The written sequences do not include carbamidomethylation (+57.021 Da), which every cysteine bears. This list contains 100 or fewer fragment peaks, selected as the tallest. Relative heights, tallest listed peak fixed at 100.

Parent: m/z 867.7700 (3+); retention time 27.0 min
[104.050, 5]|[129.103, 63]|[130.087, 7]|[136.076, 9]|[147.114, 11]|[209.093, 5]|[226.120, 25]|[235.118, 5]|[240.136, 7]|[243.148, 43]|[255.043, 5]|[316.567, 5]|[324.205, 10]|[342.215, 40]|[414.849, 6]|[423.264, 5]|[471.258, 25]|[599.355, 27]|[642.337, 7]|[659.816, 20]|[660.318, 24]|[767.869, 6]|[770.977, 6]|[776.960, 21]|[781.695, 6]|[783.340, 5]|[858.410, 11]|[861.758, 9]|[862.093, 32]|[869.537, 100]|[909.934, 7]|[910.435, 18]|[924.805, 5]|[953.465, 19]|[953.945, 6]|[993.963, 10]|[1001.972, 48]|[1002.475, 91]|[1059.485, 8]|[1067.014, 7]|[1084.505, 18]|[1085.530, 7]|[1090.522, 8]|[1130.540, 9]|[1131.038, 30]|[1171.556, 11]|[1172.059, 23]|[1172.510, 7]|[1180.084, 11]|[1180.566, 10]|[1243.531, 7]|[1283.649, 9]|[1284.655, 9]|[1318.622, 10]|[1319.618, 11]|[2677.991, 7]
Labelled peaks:
m/z 147.114: y1+
m/z 423.264: y3+
m/z 953.465: y8+
m/z 1084.505: y9+
m/z 1318.622: y11+
m/z 659.816: y11++
m/z 909.934: y16++
m/z 1001.972: y18++
m/z 1130.540: y20++
m/z 1180.084: y21++
m/z 243.148: b2+
m/z 342.215: b3+
m/z 471.258: b4+
m/z 599.355: b5+
m/z 1283.649: b12+
m/z 642.337: b12++
m/z 1171.556: b21++
m/z 129.103: y1-H2O+
m/z 130.087: y1-NH3+
m/z 226.120: b2-NH3+
m/z 324.205: b3-H2O+
m/z 861.758: precursor-H2O+++
m/z 862.093: precursor-NH3+++
m/z 235.118: int. PH
m/z 136.076: immonium Y
m/z 660.318: y11++ iso1
m/z 1002.475: y18++ iso1
m/z 1172.059: b21++ iso1
m/z 1284.655: b12+ iso1
m/z 1319.618: y11+ iso1
First choice: NKVEKPSPSTTNPHMNQSSNYLK - 0.99
Modified residues: none
Elemental formula: C110H177N33O38S
Mass error: +8.8 ppm
Bonds covered: 11 of 22
Protein: Ligand-dependent nuclear receptor-interacting factor 1 (LRIF1, Q5T3J3)
Taxon: Homo sapiens
Precursor neutral mass: 2600.288 Da
Residues whose order the peaks leave open: N1-K2, P6-S7, P8-N12, P13-H14, N16-N20

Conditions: Biological source: Homo sapiens. The sample: extract: whole proteome; method: triplex SILAC (light/medium/heavy), basic reversed-phase fractionation, Q Exactive; silac mix: light DMSO, medium lenalidomide 1 uM, heavy lenalidomide 10 uM; fraction: 22. Enzyme: trypsin. Method used for fragmentation: HCD.